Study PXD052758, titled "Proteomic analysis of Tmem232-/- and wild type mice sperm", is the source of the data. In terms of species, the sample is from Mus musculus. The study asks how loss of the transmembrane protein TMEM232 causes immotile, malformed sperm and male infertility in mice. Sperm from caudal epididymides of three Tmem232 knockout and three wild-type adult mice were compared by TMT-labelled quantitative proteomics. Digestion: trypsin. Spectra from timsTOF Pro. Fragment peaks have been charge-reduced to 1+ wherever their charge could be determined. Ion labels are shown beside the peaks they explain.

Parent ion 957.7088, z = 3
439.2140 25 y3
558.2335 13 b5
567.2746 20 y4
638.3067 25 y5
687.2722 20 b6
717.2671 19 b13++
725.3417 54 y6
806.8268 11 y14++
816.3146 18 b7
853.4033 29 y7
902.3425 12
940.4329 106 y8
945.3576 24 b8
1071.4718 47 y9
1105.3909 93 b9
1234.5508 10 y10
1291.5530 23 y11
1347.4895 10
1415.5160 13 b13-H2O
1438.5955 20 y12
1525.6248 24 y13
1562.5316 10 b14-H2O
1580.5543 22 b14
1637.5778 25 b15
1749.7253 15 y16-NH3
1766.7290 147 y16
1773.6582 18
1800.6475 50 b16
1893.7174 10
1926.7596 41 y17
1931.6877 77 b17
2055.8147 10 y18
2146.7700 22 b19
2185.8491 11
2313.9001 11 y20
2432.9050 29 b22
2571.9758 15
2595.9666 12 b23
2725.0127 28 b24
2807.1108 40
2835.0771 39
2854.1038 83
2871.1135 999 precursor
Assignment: GKDPC[Carbamidomethyl]EEEC[Carbamidomethyl]PGSSM[Oxidation]GYMSQSAQYEK
Estimated confidence: 0.99
Next best: -
PTMs: carbamidomethylation on C5, carbamidomethylation on C9 and oxidation on M14
Molecular formula: C115H175N31O47S4
Calculated mass: 2870.1139 Da
Mass error: -3.3 ppm
Explained intensity: 90%
Neutral mass: 2870.105 Da
Order taken from the database: G1-C5, P10-G11